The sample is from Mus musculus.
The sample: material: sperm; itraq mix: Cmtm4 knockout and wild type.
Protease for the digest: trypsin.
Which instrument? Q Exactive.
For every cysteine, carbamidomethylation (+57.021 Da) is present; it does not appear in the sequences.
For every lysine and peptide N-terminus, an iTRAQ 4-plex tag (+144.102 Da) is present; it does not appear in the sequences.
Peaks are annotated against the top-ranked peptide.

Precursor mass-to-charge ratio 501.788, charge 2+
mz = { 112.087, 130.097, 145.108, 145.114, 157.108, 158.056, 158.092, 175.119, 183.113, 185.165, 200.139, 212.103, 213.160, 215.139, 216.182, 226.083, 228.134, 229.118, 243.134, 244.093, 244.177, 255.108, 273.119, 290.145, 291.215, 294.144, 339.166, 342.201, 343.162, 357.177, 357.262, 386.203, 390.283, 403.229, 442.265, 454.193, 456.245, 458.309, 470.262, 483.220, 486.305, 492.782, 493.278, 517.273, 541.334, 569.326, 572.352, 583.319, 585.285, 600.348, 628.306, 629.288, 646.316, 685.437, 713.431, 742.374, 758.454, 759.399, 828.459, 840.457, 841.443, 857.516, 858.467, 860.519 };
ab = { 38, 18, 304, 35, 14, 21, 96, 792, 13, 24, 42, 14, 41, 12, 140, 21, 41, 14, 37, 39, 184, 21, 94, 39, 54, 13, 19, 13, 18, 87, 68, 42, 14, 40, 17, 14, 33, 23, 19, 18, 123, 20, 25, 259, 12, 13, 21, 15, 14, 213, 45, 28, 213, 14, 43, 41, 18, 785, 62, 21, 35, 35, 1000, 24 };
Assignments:
175.119 → y(1)
290.145 → y(2)
403.229 → y(3)
517.273 → y(4)
646.316 → y(5)
759.399 → y(6)
244.177 → b(1)
357.262 → b(2)
486.305 → b(3)
600.348 → b(4)
713.431 → b(5)
828.459 → b(6)
157.108 → y(1)-18
158.092 → y(1)-17
273.119 → y(2)-17
386.203 → y(3)-17
628.306 → y(5)-18
629.288 → y(5)-17
742.374 → y(6)-17
583.319 → b(4)-17
216.182 → a(1)
458.309 → a(3)
572.352 → a(4)
685.437 → a(5)
492.782 → prec-18^2+
493.278 → prec-17^2+
200.139 → internal NL-28
215.139 → internal LE-28
226.083 → internal EN-18
228.134 → internal NL
229.118 → internal LD
243.134 → internal LE
244.093 → internal EN
339.166 → internal LEN-18
343.162 → internal NLD
357.177 → internal LEN
470.262 → internal LENL
112.087 → imm(R-17)
145.108 → tag ion
Peptide: VLENLDR
Confidence: confident, 99%
Molecular formula: C40[13C]3H75N12[15N]O14; Monoisotopic mass: 1001.5627 Da; Share of listed intensity explained: 73%; Backbone bonds with an ion: 6 of 6; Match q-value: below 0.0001; Protein: BRI3-binding protein (Bri3bp, Q8BXV2); Organism: Mus musculus; Order not fixed by the main ion series: none